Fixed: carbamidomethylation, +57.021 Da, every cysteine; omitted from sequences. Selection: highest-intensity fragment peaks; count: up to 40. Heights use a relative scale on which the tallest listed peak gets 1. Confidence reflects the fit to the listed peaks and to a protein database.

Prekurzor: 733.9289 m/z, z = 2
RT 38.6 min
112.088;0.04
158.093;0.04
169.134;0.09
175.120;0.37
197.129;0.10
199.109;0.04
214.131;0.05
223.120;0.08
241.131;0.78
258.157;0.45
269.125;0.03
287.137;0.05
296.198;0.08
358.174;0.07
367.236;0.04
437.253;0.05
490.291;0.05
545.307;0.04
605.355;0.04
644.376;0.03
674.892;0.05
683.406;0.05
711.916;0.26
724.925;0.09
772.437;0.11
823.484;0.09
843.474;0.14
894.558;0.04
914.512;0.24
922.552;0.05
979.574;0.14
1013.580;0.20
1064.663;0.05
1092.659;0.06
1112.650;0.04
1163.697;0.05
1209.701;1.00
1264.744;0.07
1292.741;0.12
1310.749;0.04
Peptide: TRPVVAAGAVGLAQ(deam)R (prob. 99%)
Theoretical neutral mass: 1465.8365 Da | Precursor mass error: +4.6 ppm | Share of listed intensity explained: 91% | Observed mass: 1465.843 Da | Order not fixed by the main ion series: G8-A9
Assigned peaks: y1 at 175.120, y5 at 545.307, y6 at 644.376, y8 at 772.437, y9 at 843.474, y10 at 914.512, y11 at 1013.580, y12 at 1112.650, y13 at 1209.701, y13++ at 605.355, y14++ at 683.406, b2 at 258.157, b9 at 823.484, b10 at 922.552, b11 at 979.574, b11++ at 490.291, b12 at 1092.659, b13 at 1163.697, b14 at 1292.741, y1-NH3 at 158.093, y2-NH3 at 287.137, y3-NH3 at 358.174, y14-NH3++ at 674.892, b2-NH3 at 241.131, b4-NH3 at 437.253, a10 at 894.558, a12 at 1064.663, a14 at 1264.744, parent-H2O++ at 724.925, int(PV-CO) at 169.134, int(PV) at 197.129, int(PVV) at 296.198, int(PVVA) at 367.236, imm R-NH3 at 112.088

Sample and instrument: The biological source of the sample is Homo sapiens. The sample: clinical group: histologically normal; time: adult; material: heart; extract: basic reversed-phase peptide fractionation; method: basic reversed-phase fractionation, LTQ Orbitrap Velos; fraction: 13. Cleaved with trypsin. Fragmented using HCD.